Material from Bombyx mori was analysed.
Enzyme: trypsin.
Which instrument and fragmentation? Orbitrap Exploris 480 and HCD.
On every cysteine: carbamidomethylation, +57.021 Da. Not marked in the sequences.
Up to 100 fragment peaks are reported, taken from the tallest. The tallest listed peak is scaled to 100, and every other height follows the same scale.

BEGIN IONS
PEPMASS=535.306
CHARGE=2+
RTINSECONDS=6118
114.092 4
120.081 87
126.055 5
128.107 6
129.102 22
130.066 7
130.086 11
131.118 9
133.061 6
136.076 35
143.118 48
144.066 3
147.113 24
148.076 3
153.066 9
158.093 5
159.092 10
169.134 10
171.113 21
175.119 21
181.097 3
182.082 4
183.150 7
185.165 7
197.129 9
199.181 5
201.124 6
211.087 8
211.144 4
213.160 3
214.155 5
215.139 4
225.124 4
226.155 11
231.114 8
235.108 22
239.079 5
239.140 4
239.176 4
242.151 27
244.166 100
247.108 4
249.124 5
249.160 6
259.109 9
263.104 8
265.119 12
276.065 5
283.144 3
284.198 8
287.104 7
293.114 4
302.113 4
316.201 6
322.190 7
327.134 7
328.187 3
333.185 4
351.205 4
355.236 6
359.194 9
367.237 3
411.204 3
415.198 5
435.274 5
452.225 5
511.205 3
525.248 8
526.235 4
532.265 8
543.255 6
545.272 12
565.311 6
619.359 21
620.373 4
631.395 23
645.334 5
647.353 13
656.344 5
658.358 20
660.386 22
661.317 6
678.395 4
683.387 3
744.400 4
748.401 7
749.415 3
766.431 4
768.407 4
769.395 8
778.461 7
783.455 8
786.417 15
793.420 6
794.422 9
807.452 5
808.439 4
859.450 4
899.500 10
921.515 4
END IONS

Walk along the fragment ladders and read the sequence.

The precursor at m/z 535.306, charge 2+, has a neutral mass of 1068.597 Da.

y ladder as read from the C-terminus, with water plus a proton (19.018) as the base:
y1 147.113: +128.095 = K
y2 244.166: +97.053 = P
y3 359.194: +115.028 = D
y4 545.272: +186.078 = W
y5 658.358: +113.086 = L/I
y6 786.417: +128.059 = Q
y7 899.500: +113.083 = L/I
Step from the final y ion to the whole peptide (MH+): 170.10 = a gap (could be A + V, or G + L/I, in either order)

We read the b series from the N-terminus, starting from a proton (1.007):
b2 171.113: +170.106 = a gap (could be A + V, or G + L/I, in either order)
b3 284.198: +113.085 = L/I

Result: <170.106>LQLWDPK, incomplete where a mass is shown. L = Leu or Ile.

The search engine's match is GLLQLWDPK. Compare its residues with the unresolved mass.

GL accounts for the 170.106 gap (calc. 170.106).
The whole peptide comes to 1068.597 Da, against 1068.597 measured.

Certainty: 0.99
Ion assignments: 129.102: y(1)-H2O; 130.086: y(1)-NH3; 143.118: a(2); 147.113: y(1); 159.092: imm(W); 171.113: b(2); 226.155: y(2)-H2O; 244.166: y(2); 284.198: b(3); 355.236: int(LLQ); 359.194: y(3); 415.198: int(LWD); 543.255: int(QLWD); 545.272: y(4); 658.358: y(5); 768.407: y(6)-H2O; 769.395: y(6)-NH3; 786.417: y(6); 808.439: b(7)-H2O; 899.500: y(7)